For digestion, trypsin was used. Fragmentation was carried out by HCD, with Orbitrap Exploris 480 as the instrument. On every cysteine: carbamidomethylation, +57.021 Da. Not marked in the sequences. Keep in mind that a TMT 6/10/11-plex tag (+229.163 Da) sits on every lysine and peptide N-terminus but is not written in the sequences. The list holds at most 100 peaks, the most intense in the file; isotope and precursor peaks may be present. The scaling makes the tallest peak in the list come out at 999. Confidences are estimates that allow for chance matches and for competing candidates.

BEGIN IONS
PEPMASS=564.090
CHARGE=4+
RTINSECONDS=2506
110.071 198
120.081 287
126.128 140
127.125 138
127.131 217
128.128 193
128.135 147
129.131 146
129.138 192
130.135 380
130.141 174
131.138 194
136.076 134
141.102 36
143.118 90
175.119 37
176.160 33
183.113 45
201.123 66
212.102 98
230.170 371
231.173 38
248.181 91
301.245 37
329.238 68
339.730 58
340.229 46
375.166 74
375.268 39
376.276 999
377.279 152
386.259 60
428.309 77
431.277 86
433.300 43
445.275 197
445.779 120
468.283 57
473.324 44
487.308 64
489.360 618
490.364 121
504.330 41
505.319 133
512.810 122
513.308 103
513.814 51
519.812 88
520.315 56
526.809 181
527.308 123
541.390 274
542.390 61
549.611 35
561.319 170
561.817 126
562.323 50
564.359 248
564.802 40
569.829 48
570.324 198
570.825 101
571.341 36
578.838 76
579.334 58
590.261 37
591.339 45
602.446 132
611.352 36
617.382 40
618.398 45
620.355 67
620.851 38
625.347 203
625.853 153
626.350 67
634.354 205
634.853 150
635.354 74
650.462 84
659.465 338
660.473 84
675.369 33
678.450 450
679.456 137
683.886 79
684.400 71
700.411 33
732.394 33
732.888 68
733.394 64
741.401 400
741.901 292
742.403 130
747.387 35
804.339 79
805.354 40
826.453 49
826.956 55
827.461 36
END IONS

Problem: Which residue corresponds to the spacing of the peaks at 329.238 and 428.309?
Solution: Here the gap is 99.071, a match for valine (V) with its residue mass of 99.068.

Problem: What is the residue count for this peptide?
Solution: 16 amino acid residues.

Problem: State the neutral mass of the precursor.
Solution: From (m/z − 1.00728) × 4 we get 2252.331 Da.

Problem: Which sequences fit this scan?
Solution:
* VVLHPNYSQVDIGLIK 99%

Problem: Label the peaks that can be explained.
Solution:
- y1, 376.276
- y2, 489.360
- y3, 602.446
- y4, 659.465
- b1, 329.238
- b2, 428.309
- b3, 541.390
- b4, 678.450
- b4(2+), 339.730
- b6(2+), 445.275
- b7(2+), 526.809
- b8(2+), 570.324
- b9(2+), 634.354
- b10(2+), 683.886
- b11(2+), 741.401
- b13(2+), 826.453
- b8-H2O(2+), 561.319
- b9-H2O(2+), 625.347
- b10-NH3(2+), 675.369
- b11-H2O(2+), 732.394
- b11-NH3(2+), 732.888
- a1, 301.245
- int(PN), 212.102
- int(PNY), 375.166
- int(PNYSQ), 590.261
- Imm-H, 110.071
- Imm-Y, 136.076
- intact tag, 230.170
- reporter, 126.128
- reporter, 127.125
- reporter, 127.131
- reporter, 128.128
- reporter, 128.135
- reporter, 129.131
- reporter, 129.138
- reporter, 130.135
- reporter, 130.141
- reporter, 131.138
- intact tag iso1, 231.173
- b4(2+) iso1, 340.229
- y1 iso1, 377.279
- b6(2+) iso1, 445.779
- y2 iso1, 490.364
- b7(2+) iso1, 527.308
- b3 iso1, 542.390
- b8-H2O(2+) iso1, 561.817
- b8-H2O(2+) iso2, 562.323
- b8(2+) iso1, 570.825
- b9-H2O(2+) iso1, 625.853
- b9-H2O(2+) iso2, 626.350
- b9(2+) iso1, 634.853
- b9(2+) iso2, 635.354
- y4 iso1, 660.473
- b4 iso1, 679.456
- b11-NH3(2+) iso1, 733.394
- b11(2+) iso1, 741.901
- b11(2+) iso2, 742.403
- b13(2+) iso1, 826.956
- b13(2+) iso2, 827.461

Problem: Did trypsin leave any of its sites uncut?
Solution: No.